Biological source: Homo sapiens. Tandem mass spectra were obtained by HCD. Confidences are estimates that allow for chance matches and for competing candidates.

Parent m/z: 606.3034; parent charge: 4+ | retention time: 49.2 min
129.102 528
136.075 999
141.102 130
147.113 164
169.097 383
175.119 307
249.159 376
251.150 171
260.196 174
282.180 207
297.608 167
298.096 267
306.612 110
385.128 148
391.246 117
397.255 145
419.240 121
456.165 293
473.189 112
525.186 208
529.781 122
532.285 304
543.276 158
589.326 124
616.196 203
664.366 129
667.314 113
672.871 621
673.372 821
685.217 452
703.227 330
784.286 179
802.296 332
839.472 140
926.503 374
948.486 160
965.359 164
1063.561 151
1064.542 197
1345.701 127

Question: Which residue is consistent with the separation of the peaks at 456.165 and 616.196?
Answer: Peak-to-peak difference 160.031; matches cysteine (C) with carbamidomethylation, residue mass 160.031.

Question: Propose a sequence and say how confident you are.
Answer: HC[+57.0215]SAC[+57.0215]SVYIPALHSSVQQHLK
Confidence: 99%

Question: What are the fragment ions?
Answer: 147.113 is y(1) +K, 260.196 is y(2) +L, 397.255 is y(3) +H, 839.472 is y(7), 926.503 is y(8) +S, 1063.561 is y(9) +H, 532.285 is y(9) 2+, 672.871 is y(12) 2+ +PAL, 298.096 is b(2) +HC[+57.0215], 385.128 is b(3) +S, 456.165 is b(4) +A, 616.196 is b(5) +C[+57.0215], 703.227 is b(6) +S, 802.296 is b(7) +V, 965.359 is b(8) +Y, 129.102 is y(1)-H2O, 685.217 is b(6)-H2O, 784.286 is b(7)-H2O, 141.102 is PA-CO internal, 169.097 is PA internal, 251.150 is LH internal, 282.180 is IPA internal, 419.240 is PALH internal, 136.075 is imm. Y, 673.372 is y(12) 2+ 13C